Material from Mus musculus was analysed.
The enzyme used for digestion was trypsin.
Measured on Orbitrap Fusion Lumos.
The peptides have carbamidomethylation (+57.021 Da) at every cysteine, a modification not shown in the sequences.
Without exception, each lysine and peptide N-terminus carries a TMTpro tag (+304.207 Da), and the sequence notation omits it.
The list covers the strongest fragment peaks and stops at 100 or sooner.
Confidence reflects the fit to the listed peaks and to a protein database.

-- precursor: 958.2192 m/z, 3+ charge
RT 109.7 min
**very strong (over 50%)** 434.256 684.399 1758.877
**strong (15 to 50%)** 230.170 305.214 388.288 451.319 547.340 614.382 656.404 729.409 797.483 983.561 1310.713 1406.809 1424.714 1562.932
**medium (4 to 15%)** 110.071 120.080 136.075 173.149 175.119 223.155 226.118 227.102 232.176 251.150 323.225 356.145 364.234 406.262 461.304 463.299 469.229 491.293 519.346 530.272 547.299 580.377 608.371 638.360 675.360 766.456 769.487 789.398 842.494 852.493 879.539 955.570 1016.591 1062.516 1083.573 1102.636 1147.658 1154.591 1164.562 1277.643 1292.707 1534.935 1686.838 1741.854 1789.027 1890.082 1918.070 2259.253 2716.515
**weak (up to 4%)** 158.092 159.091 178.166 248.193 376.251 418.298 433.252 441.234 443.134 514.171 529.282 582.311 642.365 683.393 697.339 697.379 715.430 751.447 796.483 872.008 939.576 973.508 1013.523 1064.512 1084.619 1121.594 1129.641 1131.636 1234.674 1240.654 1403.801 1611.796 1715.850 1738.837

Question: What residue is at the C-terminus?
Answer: Lysine [K].

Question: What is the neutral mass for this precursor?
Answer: In daltons, 2871.636, from (m/z − 1.00728) × 3.

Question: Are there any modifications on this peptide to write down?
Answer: No modifications to list.

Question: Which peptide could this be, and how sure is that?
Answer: EIHLWFKPEELIDYK (confidence 99%)

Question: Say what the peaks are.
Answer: 684.399 [b3], 434.256 [b1], 305.214 [cleaved tag], 547.340 [b2], 797.483 [b4], 614.382 [y2], 451.319 [y1], 1310.713 [y8], 656.404 [a3], 729.409 [y3], 983.561 [b5], 1562.932 [b7], 955.570 [y5], 2259.253 [b13], 406.262 [a1], 110.071 [immonium H], 251.150 [int(IH)], 769.487 [a4], 519.346 [a2], 356.145 [int(PEE)], 766.456 [int(WFK)], 842.494 [y4], 469.229 [int(PEEL)], 580.377 [int(FK)], 120.080 [immonium F], 1534.935 [a7], 1918.070 [b10], 227.102 [int(PE)], 1292.707 [y8-H2O], 1890.082 [y10], 879.539 [int(LWFK)], 136.075 [immonium Y], 364.234 [int(IHL)], 1789.027 [b9], 223.155 [int(IH-CO)], 697.339 [int(PEELID)], 1084.619 [y6], 159.091 [immonium W], 872.008 [y9 2+], 582.311 [int(PEELI)]